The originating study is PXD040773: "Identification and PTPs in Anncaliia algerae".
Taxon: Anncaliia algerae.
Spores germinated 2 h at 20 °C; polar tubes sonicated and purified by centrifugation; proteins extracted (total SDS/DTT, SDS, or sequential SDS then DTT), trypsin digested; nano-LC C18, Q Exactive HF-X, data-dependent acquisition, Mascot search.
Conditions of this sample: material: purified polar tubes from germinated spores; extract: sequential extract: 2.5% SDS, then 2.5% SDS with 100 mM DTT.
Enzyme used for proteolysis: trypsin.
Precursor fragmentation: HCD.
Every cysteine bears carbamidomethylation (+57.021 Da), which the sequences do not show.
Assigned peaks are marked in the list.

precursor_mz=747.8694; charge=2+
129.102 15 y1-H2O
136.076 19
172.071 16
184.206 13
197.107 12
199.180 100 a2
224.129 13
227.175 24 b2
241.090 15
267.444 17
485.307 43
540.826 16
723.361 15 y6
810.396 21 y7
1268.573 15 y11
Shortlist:
1. LIDDDLSSFDNLK, probability 0.90
Modified residues: none
Calculated mass: 1493.7250 Da
Bonds covered: 3 of 12
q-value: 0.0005
Protein's organism: Anncaliia algerae
Order taken from the database: D3-L6, S8-K13